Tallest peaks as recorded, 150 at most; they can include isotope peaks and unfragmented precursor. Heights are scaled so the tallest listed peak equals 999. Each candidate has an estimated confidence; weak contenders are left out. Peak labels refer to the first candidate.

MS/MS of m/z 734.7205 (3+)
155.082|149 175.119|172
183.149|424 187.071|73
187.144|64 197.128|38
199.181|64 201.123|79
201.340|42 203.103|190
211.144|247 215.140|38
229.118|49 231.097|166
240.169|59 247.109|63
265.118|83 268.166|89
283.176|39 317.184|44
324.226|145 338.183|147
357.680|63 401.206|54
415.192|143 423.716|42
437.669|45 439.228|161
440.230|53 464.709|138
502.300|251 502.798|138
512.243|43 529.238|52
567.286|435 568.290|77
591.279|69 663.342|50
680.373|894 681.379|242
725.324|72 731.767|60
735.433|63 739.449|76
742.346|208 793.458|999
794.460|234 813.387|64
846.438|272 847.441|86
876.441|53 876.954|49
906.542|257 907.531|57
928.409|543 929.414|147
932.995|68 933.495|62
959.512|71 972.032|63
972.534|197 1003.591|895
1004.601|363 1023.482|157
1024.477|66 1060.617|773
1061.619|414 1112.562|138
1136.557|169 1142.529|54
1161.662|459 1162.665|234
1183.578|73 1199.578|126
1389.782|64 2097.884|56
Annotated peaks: internal GP at 155.082, y1 at 175.119, internal PI-28 at 183.149, internal AD at 187.071, internal IT-28 at 187.144, internal IT-18 at 197.128, internal DI-28 at 201.123, internal PI at 211.144, internal IT at 215.140, internal DI at 229.118, b4^2 at 265.118, internal GPI at 268.166, internal PII at 324.226, y2 at 338.183, internal ADIT at 401.206, b3 at 415.192, y3 at 439.228, y3 M+1 at 440.230, b8^2 at 464.709, y8^2 at 502.300, y8^2 M+1 at 502.798, b9-18^2 at 512.243, b4 at 529.238, y4 at 567.286, y4 M+1 at 568.290, b11-18^2 at 591.279, y5-17 at 663.342, y5 at 680.373, y5 M+1 at 681.379, b6-17 at 725.324, b6 at 742.346, y6 at 793.458, y6 M+1 at 794.460, b7 at 813.387, y7 at 906.542, b8 at 928.409, b8 M+1 at 929.414, b17^2 at 932.995, b17^2 M+1 at 933.495, y8 at 1003.591, y8 M+1 at 1004.601, b9-18 at 1023.482, b9-18 M+1 at 1024.477, y9 at 1060.617, y9 M+1 at 1061.619, b10 at 1142.529, y10 at 1161.662, y10 M+1 at 1162.665, b11 at 1199.578, y12 at 1389.782
Peptide call: DGK[+114.0429]NNVADITGPIILQTYR
ID confidence: 0.99
Lower-ranked matches: -
Modified residues: a diglycine remnant of ubiquitin on K3 | Chemical formula: C95H156N28O32 | Calculated monoisotopic mass: 2201.1440 Da | Precursor error: -2.0 ppm | Explained intensity: 83% | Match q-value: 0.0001 | Source protein: Neutrophil cytosol factor 1 (Ncf1, Q09014) | Measured neutral mass: 2201.140 Da

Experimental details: Organism(s): Mus musculus. Conditions of this sample: material: macrophages; treatment: vehicle (PBS); extract: K-ε-GG ubiquitin remnant peptide enrichment. The protein sample was treated with trypsin for digestion. The mass spectrometer used was Q Exactive, with HCD as the fragmentation method.